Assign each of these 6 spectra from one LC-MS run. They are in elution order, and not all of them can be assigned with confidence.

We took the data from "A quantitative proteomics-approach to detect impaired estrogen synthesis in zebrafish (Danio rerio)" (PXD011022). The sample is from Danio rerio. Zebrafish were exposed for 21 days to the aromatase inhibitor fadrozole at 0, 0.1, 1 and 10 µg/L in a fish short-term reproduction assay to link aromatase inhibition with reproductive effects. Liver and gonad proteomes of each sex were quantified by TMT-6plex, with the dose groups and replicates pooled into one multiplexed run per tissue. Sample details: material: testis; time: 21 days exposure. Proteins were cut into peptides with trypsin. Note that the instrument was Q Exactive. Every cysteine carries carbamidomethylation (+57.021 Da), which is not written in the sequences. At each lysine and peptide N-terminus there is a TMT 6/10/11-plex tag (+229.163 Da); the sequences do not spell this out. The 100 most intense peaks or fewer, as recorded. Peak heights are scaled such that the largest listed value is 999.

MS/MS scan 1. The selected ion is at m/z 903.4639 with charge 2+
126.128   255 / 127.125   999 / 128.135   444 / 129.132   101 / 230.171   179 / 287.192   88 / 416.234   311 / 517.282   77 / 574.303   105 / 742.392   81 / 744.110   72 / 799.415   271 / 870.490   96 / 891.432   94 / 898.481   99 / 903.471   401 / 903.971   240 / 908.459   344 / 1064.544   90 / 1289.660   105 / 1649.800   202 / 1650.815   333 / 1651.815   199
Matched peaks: 908.459 y10; 1064.544 y12; 1289.660 y15; 287.192 b1; 416.234 b2; 517.282 b3; 574.303 b4; 742.392 b6; 799.415 b7; 898.481 b8; 891.432 y10-17; 870.490 a8; 903.471 precursor^2; 230.171 cleaved tag; 126.128 reporter; 127.125 reporter; 128.135 reporter; 129.132 reporter; 903.971 precursor^2 M+1
Top hit: GETGPAGVP[+15.9949]GPAGPSGPR [less likely, 30%]

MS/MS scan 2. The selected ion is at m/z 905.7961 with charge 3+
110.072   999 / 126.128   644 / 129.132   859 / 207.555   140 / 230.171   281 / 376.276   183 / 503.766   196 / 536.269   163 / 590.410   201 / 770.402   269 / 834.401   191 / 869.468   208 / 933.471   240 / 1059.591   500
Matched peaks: 376.276 y1; 590.410 y3; 1059.591 y7; 834.401 b6; 933.471 b7; 770.402 b6-64; 869.468 b7-64; 110.072 immonium H; 230.171 cleaved tag; 126.128 reporter; 129.132 reporter
Top hit: GQM[+15.9949]SGQVHVEVDAAPQEDLTK selected as M+2 [highly likely, 90%]
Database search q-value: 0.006

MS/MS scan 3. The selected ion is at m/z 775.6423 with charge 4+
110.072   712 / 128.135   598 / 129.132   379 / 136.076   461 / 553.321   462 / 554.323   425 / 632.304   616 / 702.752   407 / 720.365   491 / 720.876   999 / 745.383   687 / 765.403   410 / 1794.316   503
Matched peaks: 553.321 y4; 765.403 y6; 632.304 b4; 745.383 b5; 720.365 b11-18^2; 110.072 immonium H; 136.076 immonium Y; 128.135 reporter; 129.132 reporter; 554.323 y4 M+1
Top hit: QGCGLPTHYITVYNTANLTPDHLQR selected as M+1 [about even, 40%]; else QGCGLPTHYITVYN[+0.9840]TANLTPDHLQR [less likely, 10%]; else QGCGLPTHYITVYNTAN[+0.9840]LTPDHLQR [less likely, 10%]
Deamidation and a 13C precursor both add about 1 Da.

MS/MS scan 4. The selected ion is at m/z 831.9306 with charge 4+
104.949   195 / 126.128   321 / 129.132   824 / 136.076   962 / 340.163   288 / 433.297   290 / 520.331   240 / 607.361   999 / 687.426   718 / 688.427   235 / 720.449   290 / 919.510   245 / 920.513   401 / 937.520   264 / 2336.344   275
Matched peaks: 433.297 y2; 520.331 y3; 607.361 y4; 720.449 y5; 687.426 b5; 937.520 b7; 919.510 b7-18; 136.076 immonium Y; 126.128 reporter; 129.132 reporter; 688.427 b5 M+1; 920.513 b7-18 M+1
Top hit: TLSGVYSIYPAGN[+0.9840]IPASVYCQMISSGK selected as M+2 [about even, 45%]; else TLSGVYSIYPAGNIPASVYCQ[+0.9840]MISSGK selected as M+2 [less likely, 10%]; else TLSGVYSIYPAGNIPASVYCQMISSGK selected as M+3 [less likely, 5%]
Deamidation and a 13C precursor both add about 1 Da.

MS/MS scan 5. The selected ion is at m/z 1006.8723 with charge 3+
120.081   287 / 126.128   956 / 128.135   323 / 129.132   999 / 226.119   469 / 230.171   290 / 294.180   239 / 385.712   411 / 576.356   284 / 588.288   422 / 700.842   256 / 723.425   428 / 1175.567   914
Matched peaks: 576.356 y3; 723.425 y4; 385.712 b6^2; 1175.567 b9; 588.288 b9^2; 700.842 b11^2; 226.119 int(PQ); 120.081 immonium F; 230.171 cleaved tag; 126.128 reporter; 128.135 reporter; 129.132 reporter
Top hit: GGHFAAFEEPQLLAQDIIQFAEK selected as M+1 [about even, 60%]

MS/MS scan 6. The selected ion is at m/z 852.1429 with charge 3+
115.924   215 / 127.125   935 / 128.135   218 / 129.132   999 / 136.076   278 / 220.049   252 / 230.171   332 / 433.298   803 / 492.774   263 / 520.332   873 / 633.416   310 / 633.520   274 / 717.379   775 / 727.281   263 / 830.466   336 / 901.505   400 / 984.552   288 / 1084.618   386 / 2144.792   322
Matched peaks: 433.298 y2; 520.332 y3; 633.416 y4; 984.552 y16^2; 717.379 b4; 830.466 b5; 901.505 b6; 136.076 immonium Y; 230.171 cleaved tag; 127.125 reporter; 128.135 reporter; 129.132 reporter
Top hit: VQEMLATVLSYIEDVLSGK selected as M+1 [highly likely, 90%]
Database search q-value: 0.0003